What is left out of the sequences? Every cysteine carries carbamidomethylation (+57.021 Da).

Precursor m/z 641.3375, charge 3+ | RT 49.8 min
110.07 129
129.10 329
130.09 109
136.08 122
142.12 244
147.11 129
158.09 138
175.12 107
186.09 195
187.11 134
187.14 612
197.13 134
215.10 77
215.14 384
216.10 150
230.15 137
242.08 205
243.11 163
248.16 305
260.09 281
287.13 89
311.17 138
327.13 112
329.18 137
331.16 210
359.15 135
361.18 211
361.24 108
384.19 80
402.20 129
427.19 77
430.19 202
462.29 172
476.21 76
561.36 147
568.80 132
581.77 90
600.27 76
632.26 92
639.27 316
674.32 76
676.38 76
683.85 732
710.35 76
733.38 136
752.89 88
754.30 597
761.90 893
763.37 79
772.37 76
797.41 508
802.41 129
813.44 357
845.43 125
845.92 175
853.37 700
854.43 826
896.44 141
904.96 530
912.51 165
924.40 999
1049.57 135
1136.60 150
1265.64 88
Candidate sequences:
1. ITNAGVTESHVHDVTITK	0.99
Formula: C82H136N24O29
Precursor mass error: +0.1 ppm
Explained intensity: 63%
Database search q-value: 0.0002
Source protein: Inosine-5'-monophosphate dehydrogenase (guaB, A0A9E4N3U7)
Explained peaks:
mz,ion
110.07,H immonium
129.10,y1-H2O
130.09,y1-NH3
147.11,y1
158.09,internal NA-CO
186.09,internal NA
187.11,internal DV-CO
187.14,a2
197.13,b2-H2O
215.10,internal DV
215.14,b2
216.10,internal TN
230.15,y2-H2O
243.11,internal NAG
248.16,y2
287.13,internal TNA
311.17,b3-H2O
329.18,b3
361.24,y3
462.29,y4
561.36,y5
568.80,y10(2+)
676.38,y6
683.85,y12(2+)
733.38,y13(2+)
752.89,y14-H2O(2+)
761.90,y14(2+)
772.37,b15-H2O(2+)
797.41,y15(2+)
813.44,y7
845.43,y16-H2O(2+)
845.92,y16-NH3(2+)
854.43,y16(2+)
896.44,y17-NH3(2+)
904.96,y17(2+)
912.51,y8
1049.57,y9
1136.60,y10
1265.64,y11

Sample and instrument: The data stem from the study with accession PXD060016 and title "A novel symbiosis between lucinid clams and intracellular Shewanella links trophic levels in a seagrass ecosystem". Experimental condition: organism: Loripes orbiculatus with symbionts (Candidatus Thiodiazotropha taylori, Shewanella sp.); material: gill tissue; setting: intertidal seagrass sediment. Enzyme used for proteolysis: trypsin. Instrument used: Q Exactive HF. Fragmentation used: HCD.